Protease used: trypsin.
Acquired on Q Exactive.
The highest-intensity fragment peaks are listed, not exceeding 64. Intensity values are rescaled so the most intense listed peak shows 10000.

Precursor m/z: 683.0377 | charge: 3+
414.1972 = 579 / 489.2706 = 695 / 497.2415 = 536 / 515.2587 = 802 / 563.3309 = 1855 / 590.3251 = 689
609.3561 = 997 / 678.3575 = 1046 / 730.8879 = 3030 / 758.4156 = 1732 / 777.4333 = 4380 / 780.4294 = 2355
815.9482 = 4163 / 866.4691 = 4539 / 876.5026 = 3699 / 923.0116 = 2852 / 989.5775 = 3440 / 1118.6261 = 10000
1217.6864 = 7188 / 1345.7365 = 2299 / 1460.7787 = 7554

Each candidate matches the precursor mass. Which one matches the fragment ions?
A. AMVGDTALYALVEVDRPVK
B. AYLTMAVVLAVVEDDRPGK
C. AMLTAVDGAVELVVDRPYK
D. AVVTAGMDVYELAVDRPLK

Candidate C. The counts of b and y ions that match are 2 for A, 0 for B, 15 for C and 0 for D.

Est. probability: 0.99
Fragment matches:
563.3309 → y4
609.3561 → y10++
678.3575 → y5
730.8879 → y13++
777.4333 → y6
780.4294 → y14++
815.9482 → y15++
866.4691 → y16++
876.5026 → y7
923.0116 → y17++
989.5775 → y8
1118.6261 → y9
1217.6864 → y10
1345.7365 → y12
1460.7787 → y13